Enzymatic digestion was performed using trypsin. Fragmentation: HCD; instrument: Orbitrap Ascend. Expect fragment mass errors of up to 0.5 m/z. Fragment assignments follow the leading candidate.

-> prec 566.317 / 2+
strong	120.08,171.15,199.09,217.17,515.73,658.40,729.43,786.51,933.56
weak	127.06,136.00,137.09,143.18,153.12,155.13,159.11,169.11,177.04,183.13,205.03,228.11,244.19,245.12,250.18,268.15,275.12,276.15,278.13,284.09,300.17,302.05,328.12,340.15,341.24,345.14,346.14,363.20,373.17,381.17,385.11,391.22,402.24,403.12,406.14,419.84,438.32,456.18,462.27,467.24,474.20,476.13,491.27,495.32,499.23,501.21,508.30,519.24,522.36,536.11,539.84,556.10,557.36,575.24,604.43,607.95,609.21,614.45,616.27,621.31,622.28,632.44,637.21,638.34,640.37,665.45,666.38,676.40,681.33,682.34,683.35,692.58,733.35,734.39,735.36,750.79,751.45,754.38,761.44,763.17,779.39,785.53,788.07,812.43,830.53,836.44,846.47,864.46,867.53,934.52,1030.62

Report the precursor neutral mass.
Taking the proton mass 1.00728 off the m/z and then multiplying by 2 gives 1130.619 Da.

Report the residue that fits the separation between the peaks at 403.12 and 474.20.
The gap comes to 71.08. The residue that fits is alanine (A), residue mass 71.04.

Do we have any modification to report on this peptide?
Reportable modification: yes; a heavy SILAC label on K11.

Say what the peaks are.
120.08 imm. F, 136.00 imm. Y, 137.09 y1-H2O, 155.13 y1, 171.15 a2, 199.09 b2, 268.15 y2, 328.12 b3-H2O, 346.14 b3, 403.12 b4, 438.32 y4, 456.18 b5-H2O, 474.20 b5, 495.32 y5, 515.73 y10++, 637.21 b6, 658.40 y6, 729.43 y7, 733.35 b8-H2O, 734.39 b8-H2O 13C, 751.45 b8, 786.51 y8, 836.44 a9, 846.47 b9-H2O, 864.46 b9, 933.56 y9, 934.52 y9 13C, 1030.62 y10

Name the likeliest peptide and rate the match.
TPFGAYGGLLK[Label:13C(6)15N(2)] [high]